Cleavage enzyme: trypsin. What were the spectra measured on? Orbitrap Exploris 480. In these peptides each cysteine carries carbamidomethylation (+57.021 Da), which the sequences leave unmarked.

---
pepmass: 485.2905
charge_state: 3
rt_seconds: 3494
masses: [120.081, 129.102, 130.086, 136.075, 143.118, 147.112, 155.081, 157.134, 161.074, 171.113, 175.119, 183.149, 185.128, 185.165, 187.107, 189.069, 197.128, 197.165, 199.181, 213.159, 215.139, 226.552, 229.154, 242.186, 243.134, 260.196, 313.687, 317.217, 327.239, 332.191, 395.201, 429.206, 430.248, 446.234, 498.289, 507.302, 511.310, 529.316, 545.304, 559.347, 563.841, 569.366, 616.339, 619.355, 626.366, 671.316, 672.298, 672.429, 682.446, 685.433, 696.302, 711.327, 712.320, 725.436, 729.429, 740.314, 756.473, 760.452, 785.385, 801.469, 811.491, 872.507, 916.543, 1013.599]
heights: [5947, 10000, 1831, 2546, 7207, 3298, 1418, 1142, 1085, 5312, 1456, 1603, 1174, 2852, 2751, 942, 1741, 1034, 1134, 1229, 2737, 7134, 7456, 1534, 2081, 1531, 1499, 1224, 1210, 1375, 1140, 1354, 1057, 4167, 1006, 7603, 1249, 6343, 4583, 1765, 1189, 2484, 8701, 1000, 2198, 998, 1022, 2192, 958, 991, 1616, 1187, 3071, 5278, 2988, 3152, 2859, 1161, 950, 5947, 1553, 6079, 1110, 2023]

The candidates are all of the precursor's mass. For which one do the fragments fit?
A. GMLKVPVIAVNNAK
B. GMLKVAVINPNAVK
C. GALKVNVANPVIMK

Option A: GMLKVPVIAVNNAK.

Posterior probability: 0.99
Identified fragments: 129.102: y1-18, 130.086: y1-17, 147.112: y1, 161.074: a2, 189.069: b2, 313.687: b6(2+), 332.191: y3, 429.206: y4-17, 430.248: b4, 446.234: y4, 511.310: b5-18, 529.316: b5, 545.304: y5, 616.339: y6, 626.366: b6, 725.436: b7, 729.429: y7